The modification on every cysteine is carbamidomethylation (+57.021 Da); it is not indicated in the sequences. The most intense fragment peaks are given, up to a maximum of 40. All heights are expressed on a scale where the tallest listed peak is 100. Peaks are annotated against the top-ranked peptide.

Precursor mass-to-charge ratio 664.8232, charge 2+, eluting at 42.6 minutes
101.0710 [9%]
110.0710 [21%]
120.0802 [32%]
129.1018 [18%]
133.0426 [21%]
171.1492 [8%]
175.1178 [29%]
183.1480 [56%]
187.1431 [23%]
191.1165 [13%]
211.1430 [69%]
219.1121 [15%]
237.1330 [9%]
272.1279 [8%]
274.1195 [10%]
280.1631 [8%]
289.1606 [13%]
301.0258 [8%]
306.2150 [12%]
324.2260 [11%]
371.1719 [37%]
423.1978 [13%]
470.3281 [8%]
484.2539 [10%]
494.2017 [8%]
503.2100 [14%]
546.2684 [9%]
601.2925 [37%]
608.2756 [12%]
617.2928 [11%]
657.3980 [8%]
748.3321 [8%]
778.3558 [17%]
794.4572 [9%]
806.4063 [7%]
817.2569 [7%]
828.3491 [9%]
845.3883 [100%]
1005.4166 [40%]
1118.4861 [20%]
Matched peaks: 101.0710 is Q immonium; 133.0426 is C(cam) immonium; 175.1178 is y1+; 183.1480 is a2+; 211.1430 is b2+; 274.1195 is internal-LC; 289.1606 is y2+; 306.2150 is b3-H2O+; 324.2260 is b3+; 371.1719 is internal-PLC; 423.1978 is y7++; 484.2539 is b4+; 494.2017 is y8-H2O++; 503.2100 is y8++; 546.2684 is y4+; 608.2756 is y10++; 617.2928 is y5+; 748.3321 is y6+; 828.3491 is y7-NH3+; 845.3883 is y7+; 1005.4166 is y8+; 1118.4861 is y9+
Proposed peptide: LPLCPMAQENR (near certain)
Modified residues: only the fixed ones
Calculated mass: 1327.6377 Da
Precursor error: -4.4 ppm
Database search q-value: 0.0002
Source protein: 4-hydroxy-tetrahydrodipicolinate synthase (dapA, A0A0K2G8B5)
Position in protein: 267-277
Protein's organism: Nitrospira moscoviensis

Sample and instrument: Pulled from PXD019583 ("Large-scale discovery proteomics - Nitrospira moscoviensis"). Organism(s): Nitrospira moscoviensis. Experimental condition: run type: fraction series; strain: M-1; genome: NZ_CP011801.1; material: cells; medium: NOB mineral salts medium with nitrite; setting: membrane bioreactor, steady state; extract: soluble protein fraction, high pH reversed-phase fractionated; fraction: high pH fraction 5. The protease used was trypsin. MS instrument: Q Exactive.